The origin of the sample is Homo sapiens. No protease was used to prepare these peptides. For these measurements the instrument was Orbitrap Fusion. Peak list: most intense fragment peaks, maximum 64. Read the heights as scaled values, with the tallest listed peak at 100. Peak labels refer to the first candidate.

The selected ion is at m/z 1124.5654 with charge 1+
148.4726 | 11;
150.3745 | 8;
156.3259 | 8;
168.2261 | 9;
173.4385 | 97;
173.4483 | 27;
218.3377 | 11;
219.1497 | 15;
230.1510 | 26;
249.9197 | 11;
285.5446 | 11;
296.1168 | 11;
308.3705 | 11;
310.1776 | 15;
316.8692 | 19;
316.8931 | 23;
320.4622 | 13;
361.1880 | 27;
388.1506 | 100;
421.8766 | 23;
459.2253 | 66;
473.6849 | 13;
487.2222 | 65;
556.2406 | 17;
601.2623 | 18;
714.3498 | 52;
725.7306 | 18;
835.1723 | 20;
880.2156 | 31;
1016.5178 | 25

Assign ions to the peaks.
310.1776 y2
361.1880 int(FVN)
388.1506 b3
459.2253 a4
487.2222 b4
601.2623 b5
714.3498 b6

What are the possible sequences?
[Gln->pyro-Glu]-QEFVNITKY 99%

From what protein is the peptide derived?
Microtubule-associated protein 1B (MAP1B, P46821), residues 1157 to 1165.

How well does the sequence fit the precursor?
Theory gives m/z 1124.5623; the error is then +2.8 ppm.

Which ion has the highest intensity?
The m/z 388.1506 peak is b3, meaning the first 3 residues (QEF), charge 1+.

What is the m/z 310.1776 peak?
The identity of the m/z 310.1776 peak is y2: the last 2 residues (KY), charge 1+.